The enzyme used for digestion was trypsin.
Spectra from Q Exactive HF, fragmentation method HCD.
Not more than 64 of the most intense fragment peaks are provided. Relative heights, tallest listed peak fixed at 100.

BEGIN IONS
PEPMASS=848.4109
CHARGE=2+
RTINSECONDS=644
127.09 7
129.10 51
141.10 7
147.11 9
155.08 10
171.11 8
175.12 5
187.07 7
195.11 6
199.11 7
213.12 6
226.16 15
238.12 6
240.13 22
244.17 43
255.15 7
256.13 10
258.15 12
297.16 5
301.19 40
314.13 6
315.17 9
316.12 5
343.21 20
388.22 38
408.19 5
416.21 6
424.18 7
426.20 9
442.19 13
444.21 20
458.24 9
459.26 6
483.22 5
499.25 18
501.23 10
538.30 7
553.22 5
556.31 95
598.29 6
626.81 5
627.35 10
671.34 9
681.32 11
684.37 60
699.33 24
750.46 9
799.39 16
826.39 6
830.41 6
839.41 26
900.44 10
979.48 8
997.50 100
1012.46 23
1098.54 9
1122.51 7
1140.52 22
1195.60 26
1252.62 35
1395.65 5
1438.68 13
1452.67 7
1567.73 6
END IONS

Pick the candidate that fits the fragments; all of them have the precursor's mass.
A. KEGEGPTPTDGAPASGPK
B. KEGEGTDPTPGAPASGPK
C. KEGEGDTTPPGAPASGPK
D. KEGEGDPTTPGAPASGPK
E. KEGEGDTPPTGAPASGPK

Option A.

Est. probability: 99%
Peak annotations:
127.09 → internal-GP-CO
129.10 → y1-H2O
147.11 → y1
155.08 → internal-GP
171.11 → internal-PT-CO
187.07 → internal-EG
199.11 → internal-PT
226.16 → y2-H2O
238.12 → internal-GPT-H2O
240.13 → b2-H2O
244.17 → y2
256.13 → internal-GPT
258.15 → b2
297.16 → b3-H2O
301.19 → y3
314.13 → internal-PTD
315.17 → b3
316.12 → internal-EGE
388.22 → y4
416.21 → a4
426.20 → b4-H2O
442.19 → internal-PTDGA
444.21 → b4
459.26 → y5
483.22 → b5-H2O
499.25 → y11++
501.23 → b5
538.30 → y6-H2O
556.31 → y6
626.81 → y14++
627.35 → y7
671.34 → a7
681.32 → b7-H2O
684.37 → y8
699.33 → b7
799.39 → y9
839.41 → parent-H2O++
900.44 → y10
979.48 → y11-H2O
997.50 → y11
1012.46 → b10
1098.54 → y12
1122.51 → b12-H2O
1140.52 → b12
1195.60 → y13
1252.62 → y14
1395.65 → b15
1438.68 → y16
1452.67 → b16
1567.73 → y17